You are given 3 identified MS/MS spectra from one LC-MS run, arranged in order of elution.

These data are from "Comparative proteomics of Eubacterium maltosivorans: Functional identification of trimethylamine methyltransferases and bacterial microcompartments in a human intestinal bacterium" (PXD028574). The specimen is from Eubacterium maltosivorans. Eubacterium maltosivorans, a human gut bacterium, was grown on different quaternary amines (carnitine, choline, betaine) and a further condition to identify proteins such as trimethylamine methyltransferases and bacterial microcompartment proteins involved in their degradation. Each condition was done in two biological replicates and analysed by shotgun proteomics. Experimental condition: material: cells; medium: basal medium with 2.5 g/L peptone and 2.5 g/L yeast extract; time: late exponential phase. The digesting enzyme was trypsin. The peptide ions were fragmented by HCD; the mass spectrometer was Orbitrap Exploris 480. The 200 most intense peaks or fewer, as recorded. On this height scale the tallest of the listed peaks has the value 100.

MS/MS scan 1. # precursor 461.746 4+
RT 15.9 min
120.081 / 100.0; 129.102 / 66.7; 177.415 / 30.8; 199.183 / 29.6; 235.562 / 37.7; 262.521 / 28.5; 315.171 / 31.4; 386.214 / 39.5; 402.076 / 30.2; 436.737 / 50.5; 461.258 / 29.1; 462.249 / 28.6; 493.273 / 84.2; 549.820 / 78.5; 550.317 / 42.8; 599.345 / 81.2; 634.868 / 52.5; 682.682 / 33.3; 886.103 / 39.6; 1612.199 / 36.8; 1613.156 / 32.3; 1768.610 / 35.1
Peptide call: FDQNAAVLIKDDKNPR (fairly high, 90%)
Modifications: none; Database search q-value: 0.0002
Labelled peaks:
120.081,F immonium
493.273,y8++
599.345,y10++
549.820,y9++
634.868,y11++
436.737,y7++
550.317,y9++ isotope
386.214,y3+
315.171,y5++

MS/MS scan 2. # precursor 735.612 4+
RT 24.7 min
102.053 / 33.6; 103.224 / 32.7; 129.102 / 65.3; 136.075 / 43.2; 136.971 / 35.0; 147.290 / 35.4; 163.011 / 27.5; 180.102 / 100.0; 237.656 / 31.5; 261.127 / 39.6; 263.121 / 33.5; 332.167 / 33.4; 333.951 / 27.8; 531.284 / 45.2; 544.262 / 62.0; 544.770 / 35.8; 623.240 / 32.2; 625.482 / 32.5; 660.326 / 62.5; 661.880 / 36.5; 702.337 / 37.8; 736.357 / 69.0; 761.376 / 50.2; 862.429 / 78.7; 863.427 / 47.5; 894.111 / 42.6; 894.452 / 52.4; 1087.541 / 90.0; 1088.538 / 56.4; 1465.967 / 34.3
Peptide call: IM(+15.99)AETLEKNAIDKSEYPQTTELENR (fairly high, 90%)
Modifications: oxidation on M2; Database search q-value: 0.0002
Labelled peaks:
1087.541,y9+
862.429,y7+
660.326,y5+
544.262,y9++
1088.538,y9+ isotope
761.376,y6+
863.427,y7+ isotope
531.284,y4+
136.075,Y immonium
261.127,b2+
332.167,b3+

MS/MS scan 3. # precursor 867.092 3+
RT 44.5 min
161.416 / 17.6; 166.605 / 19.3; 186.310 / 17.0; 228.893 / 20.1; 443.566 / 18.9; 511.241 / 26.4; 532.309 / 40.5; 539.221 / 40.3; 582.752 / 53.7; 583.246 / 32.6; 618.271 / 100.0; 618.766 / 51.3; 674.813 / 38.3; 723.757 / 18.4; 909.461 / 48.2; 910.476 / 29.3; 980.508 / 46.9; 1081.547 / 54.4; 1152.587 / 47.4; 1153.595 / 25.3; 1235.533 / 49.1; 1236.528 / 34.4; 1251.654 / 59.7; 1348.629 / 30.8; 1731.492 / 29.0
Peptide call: SGHAADPDQGIDAIVATADYVSGLQK (fairly high, 90%)
Modifications: none; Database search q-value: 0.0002
Labelled peaks:
618.271,b13++
1251.654,y12+
1081.547,y10+
582.752,b12++
1235.533,b13+
909.461,y8+
1152.587,y11+
980.508,y9+
532.309,y5+
539.221,b6+
674.813,b14++
1236.528,b13+ isotope
1348.629,b14+
1153.595,y11+ isotope